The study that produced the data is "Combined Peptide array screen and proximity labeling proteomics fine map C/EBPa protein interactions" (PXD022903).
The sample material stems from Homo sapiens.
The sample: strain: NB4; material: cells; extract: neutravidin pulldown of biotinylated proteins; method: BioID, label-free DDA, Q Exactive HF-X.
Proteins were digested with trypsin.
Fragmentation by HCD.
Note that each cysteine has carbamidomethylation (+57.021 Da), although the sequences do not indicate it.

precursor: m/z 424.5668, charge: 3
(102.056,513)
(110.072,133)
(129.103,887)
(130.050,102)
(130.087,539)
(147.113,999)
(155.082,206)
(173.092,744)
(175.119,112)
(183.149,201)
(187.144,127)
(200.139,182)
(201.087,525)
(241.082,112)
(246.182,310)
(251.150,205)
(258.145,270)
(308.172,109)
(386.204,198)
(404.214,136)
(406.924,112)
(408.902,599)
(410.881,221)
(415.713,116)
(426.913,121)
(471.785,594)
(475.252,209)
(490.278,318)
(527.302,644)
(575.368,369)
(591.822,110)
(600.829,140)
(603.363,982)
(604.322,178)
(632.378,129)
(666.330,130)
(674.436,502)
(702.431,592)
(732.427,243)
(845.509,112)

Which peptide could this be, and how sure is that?
AEEPLKTVQEK
Match confidence: firm, 99%

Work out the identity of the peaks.
147.113 → y1
129.103 → y1-H2O
173.092 → a2
527.302 → y9-H2O++
471.785 → y8++
130.087 → y1-NH3
201.087 → b2
102.056 → immonium E
258.145 → y2-H2O
732.427 → y6
386.204 → y3-H2O
600.829 → y10++
404.214 → y3
845.509 → y7
591.822 → y10-H2O++

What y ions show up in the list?
y1, y3, y6, y7, y8 and y10.

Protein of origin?
Transcriptional-regulating factor 1 (TRERF1, Q96PN7), residues 641 to 651.

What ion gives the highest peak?
m/z 147.113 is due to y1, that is, the last residue (K), charge 1+.